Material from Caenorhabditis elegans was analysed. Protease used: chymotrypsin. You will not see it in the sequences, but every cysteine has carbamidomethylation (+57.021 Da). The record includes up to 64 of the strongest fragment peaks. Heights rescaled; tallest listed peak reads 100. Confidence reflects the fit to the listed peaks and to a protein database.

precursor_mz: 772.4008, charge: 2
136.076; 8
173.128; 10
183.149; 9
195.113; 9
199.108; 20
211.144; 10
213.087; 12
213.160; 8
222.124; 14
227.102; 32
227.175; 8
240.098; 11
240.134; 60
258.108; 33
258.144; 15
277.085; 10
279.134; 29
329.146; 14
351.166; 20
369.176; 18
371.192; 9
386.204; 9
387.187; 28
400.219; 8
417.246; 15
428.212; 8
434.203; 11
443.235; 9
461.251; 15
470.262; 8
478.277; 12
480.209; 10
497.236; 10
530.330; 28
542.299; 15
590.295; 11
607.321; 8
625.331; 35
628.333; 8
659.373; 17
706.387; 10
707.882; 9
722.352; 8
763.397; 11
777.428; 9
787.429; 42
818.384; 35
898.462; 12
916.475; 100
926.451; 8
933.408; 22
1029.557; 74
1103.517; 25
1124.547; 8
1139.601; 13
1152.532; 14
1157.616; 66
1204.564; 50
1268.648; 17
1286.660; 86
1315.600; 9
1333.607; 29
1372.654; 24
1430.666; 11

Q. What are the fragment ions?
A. 240.098: int EQ-H2O, 240.134: b2-H2O, 258.108: int EQ, 258.144: b2, 369.176: b3-H2O, 371.192: int EQI, 386.204: int KEQ, 387.187: b3, 400.219: y3-NH3, 417.246: y3, 497.236: b4-H2O, 530.330: y4, 628.333: b5, 659.373: y5, 707.882: y11^2, 763.397: precursor-H2O^2, 787.429: y6, 898.462: y7-H2O, 916.475: y7, 1029.557: y8, 1139.601: y9-H2O, 1157.616: y9, 1268.648: y10-H2O, 1286.660: y10

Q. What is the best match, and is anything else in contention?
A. EKEQIEQELREL
Estimated confidence: 0.99

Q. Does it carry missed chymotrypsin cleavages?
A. 1 (after L9).